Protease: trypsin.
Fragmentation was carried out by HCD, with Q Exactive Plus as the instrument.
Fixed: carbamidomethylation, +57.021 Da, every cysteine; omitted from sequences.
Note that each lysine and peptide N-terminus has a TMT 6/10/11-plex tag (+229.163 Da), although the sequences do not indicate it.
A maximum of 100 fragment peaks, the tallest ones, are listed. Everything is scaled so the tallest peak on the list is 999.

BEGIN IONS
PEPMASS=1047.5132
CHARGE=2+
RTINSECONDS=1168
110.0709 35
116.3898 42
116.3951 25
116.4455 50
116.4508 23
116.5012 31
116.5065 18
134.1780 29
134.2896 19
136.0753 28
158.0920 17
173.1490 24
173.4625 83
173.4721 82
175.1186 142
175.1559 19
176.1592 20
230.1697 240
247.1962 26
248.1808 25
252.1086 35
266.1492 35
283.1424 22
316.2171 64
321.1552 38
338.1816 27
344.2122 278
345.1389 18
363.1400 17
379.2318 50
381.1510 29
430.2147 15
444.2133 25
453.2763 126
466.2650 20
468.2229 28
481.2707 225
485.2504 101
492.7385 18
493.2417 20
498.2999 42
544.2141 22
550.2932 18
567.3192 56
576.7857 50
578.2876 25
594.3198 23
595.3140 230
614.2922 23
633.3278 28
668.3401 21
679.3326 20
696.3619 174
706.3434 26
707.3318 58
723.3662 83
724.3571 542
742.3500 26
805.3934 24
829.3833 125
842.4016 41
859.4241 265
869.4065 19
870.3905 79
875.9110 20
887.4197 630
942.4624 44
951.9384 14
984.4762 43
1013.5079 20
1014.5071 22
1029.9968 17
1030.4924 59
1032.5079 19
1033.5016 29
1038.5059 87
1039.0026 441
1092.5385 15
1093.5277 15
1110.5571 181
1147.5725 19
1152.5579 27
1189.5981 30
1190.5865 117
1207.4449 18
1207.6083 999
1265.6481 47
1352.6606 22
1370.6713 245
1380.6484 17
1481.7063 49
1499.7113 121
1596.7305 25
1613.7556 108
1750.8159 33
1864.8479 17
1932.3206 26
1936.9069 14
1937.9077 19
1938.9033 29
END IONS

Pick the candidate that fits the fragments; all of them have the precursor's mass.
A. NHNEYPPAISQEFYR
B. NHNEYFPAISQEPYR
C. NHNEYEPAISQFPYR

Candidate A: NHNEYPPAISQEFYR. How many b and y ions match? 26 for A, 13 for B and 13 for C.

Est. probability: 0.99
Peak labels:
- 110.07: immonium H
- 136.08: immonium Y
- 158.09: y1-NH3
- 175.12: y1
- 230.17: cleaved tag
- 252.11: internal HN
- 266.15: internal PPA
- 316.22: a1
- 321.16: y2-NH3
- 338.18: y2
- 344.21: b1
- 345.14: internal SQE
- 363.14: internal HNE-H2O
- 379.23: internal PPAI
- 381.15: internal HNE
- 453.28: a2
- 466.27: internal PPAIS
- 468.22: y3-NH3
- 481.27: b2
- 485.25: y3
- 544.21: internal HNEY
- 567.32: a3
- 576.79: b8^2
- 578.29: b3-NH3
- 594.32: internal PPAISQ
- 595.31: b3
- 614.29: y4
- 633.33: b9^2
- 696.36: a4
- 706.34: b4-H2O
- 707.33: b4-NH3
- 724.36: b4
- 742.35: y5
- 805.39: b12^2
- 829.38: y6
- 859.42: a5
- 869.41: b5-H2O
- 870.39: b5-NH3
- 875.91: y14^2
- 887.42: b5
- 942.46: y7
- 951.94: b14-NH3^2
- 984.48: b6
- 1013.51: y8
- 1014.51: y8 M+1
- 1038.51: p-H2O^2
- 1039.00: p-NH3^2
- 1092.54: y9-H2O
- 1093.53: y9-NH3
- 1110.56: y9
- 1152.56: b8
- 1189.60: y10-H2O
- 1190.59: y10-NH3
- 1207.61: y10
- 1265.65: b9
- 1370.67: y11
- 1481.71: y12-H2O
- 1499.71: y12
- 1596.73: y13-NH3
- 1613.76: y13
- 1750.82: y14